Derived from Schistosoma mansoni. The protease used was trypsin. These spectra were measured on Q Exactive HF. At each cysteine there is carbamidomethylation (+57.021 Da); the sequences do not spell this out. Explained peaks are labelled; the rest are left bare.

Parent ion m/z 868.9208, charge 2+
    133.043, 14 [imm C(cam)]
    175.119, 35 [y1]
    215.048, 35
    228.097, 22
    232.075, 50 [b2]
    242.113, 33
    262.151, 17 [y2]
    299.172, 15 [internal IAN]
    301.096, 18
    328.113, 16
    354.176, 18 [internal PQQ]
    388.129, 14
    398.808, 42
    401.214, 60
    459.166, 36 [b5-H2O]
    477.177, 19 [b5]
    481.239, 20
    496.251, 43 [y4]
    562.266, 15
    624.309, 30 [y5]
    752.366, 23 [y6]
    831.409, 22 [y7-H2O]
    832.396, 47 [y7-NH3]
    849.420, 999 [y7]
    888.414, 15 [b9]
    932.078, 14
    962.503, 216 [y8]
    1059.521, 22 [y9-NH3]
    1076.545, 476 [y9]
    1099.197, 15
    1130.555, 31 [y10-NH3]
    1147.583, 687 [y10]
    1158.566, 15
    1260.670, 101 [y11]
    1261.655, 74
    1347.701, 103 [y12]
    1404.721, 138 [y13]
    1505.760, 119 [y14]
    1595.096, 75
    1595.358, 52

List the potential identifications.
  ACTGSIANLPQQSFSR (very strong)